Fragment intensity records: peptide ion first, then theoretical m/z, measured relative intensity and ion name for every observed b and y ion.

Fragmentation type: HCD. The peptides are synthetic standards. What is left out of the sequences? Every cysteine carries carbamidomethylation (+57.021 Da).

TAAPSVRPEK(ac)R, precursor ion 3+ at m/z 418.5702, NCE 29
173.092,41.0 (b2)
175.119,7.0 (y1)
244.129,4.0 (b3)
345.224,11.0 (y2)
413.748,5.0 (y6^2)
457.264,20.0 (y7^2)
505.791,100.0 (y8^2)
541.309,91.0 (y9^2)
571.320,7.0 (y4)
576.828,35.0 (y10^2)

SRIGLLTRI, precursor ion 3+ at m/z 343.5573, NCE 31
132.102,4.0 (y1)
244.140,26.0 (b2)
288.203,8.0 (y2)
357.224,5.0 (b3)
371.235,8.0 (b7^2)
389.251,100.0 (y3)
414.246,62.0 (b4)
502.335,51.0 (y4)
527.330,41.0 (b5)
615.419,2.0 (y5)

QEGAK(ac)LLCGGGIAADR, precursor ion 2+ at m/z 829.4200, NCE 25
175.119,9.0 (y1)
258.108,12.0 (b2)
290.146,10.0 (y2)
315.130,4.0 (b3)
361.183,14.0 (y3)
386.167,26.0 (b4)
432.220,24.0 (y4)
545.304,3.0 (y5)
556.273,14.0 (b5)
602.326,8.0 (y6)
636.840,9.0 (y12^2)
659.347,11.0 (y7)
669.357,13.0 (b6)
672.359,2.0 (y13^2)
700.869,7.0 (y14^2)
716.369,50.0 (y8)
782.441,13.0 (b7)
876.399,100.0 (y9)
942.471,6.0 (b8)
989.483,88.0 (y10)
999.493,2.0 (b9)
1056.514,2.0 (b10)
1102.567,60.0 (y11)
1113.536,2.0 (b11)
1226.620,4.0 (b12)
1272.673,19.0 (y12)
1297.657,2.0 (b13)
1343.710,4.0 (y13)
1368.694,2.0 (b14)
1400.731,19.0 (y14)

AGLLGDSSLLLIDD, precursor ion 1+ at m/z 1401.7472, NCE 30
242.150,28.0 (b3)
355.234,35.0 (b4)
527.282,50.0 (b6)
614.314,18.0 (b7)
701.346,56.0 (b8)
814.430,96.0 (b9)
927.515,100.0 (b10)
1040.599,45.0 (b11)

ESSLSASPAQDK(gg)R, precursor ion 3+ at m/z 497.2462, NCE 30
175.119,6.0 (y1)
217.082,4.0 (b2)
304.114,3.0 (b3)
330.675,2.0 (y4^2)
366.193,2.0 (y5^2)
414.720,100.0 (y6^2)
417.257,17.0 (y2)
458.236,39.0 (y7^2)
493.754,4.0 (y8^2)
532.284,27.0 (y3)
537.270,14.0 (y9^2)
593.812,3.0 (y10^2)
660.342,42.0 (y4)
731.379,21.0 (y5)
828.432,44.0 (y6)
915.464,10.0 (y7)
986.501,3.0 (y8)
1073.533,4.0 (y9)

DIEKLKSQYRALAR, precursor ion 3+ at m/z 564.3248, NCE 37
175.119,33.0 (y1)
229.118,18.0 (b2)
246.156,3.0 (y2)
358.161,3.0 (b3)
359.240,1.0 (y3)
375.224,1.0 (y6^2)
430.277,8.0 (y4)
439.254,5.0 (y7^2)
482.770,29.0 (y8^2)
546.817,67.0 (y9^2)
599.340,4.0 (b5)
603.359,100.0 (y10^2)
667.407,76.0 (y11^2)
723.409,18.0 (b12^2)
731.928,73.0 (y12^2)

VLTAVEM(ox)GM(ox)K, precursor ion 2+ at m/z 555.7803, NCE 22
147.113,3.0 (y1)
213.160,56.0 (b2)
314.207,16.0 (b3)
351.170,4.0 (y3)
363.662,2.0 (y6^2)
385.245,7.0 (b4)
449.704,47.0 (y8^2)
484.313,8.0 (b5)
498.205,5.0 (y4)
506.246,13.0 (y9^2)
613.356,2.0 (b6)
627.248,24.0 (y5)
726.316,26.0 (y6)
760.391,2.0 (b7)
797.353,26.0 (y7)
898.401,100.0 (y8)
964.448,3.0 (b9)
1011.485,5.0 (y9)

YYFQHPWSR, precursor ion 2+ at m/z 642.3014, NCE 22
175.119,9.0 (y1)
262.151,2.0 (y2)
327.134,39.0 (b2)
405.704,4.0 (y6^2)
448.230,4.0 (y3)
474.202,10.0 (b3)
479.238,87.0 (y7^2)
545.283,100.0 (y4)
560.770,38.0 (y8^2)
602.261,13.0 (b4)
682.342,63.0 (y5)
739.320,54.0 (b5)
810.401,29.0 (y6)
957.469,52.0 (y7)
1022.452,9.0 (b7)
1109.484,4.0 (b8)

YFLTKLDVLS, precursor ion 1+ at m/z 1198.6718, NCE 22
311.139,2.0 (b2)
424.223,2.0 (b3)
525.271,6.0 (b4)
653.366,8.0 (b5)
674.408,6.0 (y6)
766.450,22.0 (b6)
775.456,7.0 (y7)
881.477,23.0 (b7)
888.540,3.0 (y8)
980.545,79.0 (b8)
1093.629,100.0 (b9)